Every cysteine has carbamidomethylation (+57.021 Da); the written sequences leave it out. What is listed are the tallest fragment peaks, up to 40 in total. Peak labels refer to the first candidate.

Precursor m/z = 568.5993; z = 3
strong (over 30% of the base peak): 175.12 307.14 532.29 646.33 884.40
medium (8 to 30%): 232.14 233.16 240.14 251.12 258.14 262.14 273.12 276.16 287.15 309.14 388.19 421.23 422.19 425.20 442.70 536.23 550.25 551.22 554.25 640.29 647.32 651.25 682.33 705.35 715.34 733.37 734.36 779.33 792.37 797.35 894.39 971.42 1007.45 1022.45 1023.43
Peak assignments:
- 262.14: y2
- 425.20: y3
- 554.25: y4
- 682.33: y5
- 797.35: y6
- 884.40: y7
- 442.70: y7 2+
- 971.42: y8
- 532.29: b4
- 646.33: b5
- 733.37: b6
- 1022.45: b9
- 640.29: b11 2+
- 779.33: b13 2+
- 536.23: y4-H2O
- 287.15: b2-NH3
- 715.34: b6-H2O
Putative IDs:
  FRVENSSSDKEYDK 0.99
Mods: none; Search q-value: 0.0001; Neutral mass: 1702.776 Da

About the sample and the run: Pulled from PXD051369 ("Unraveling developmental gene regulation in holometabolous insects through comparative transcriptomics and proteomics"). The biological material was derived from Bombyx mori. Cryo-milled whole animals lysed in LDS/DTT, short NuPAGE gel run, in-gel trypsin digestion, C18 StageTips; 50 cm C18 nanoLC, Orbitrap Exploris 480, positive mode, top-20 DDA; MaxQuant LFQ. Recorded for this sample: material: whole animal; time: egg, freshly laid (white); stage: egg. Peptides were generated by digestion with trypsin. These are HCD spectra acquired on Orbitrap Exploris 480.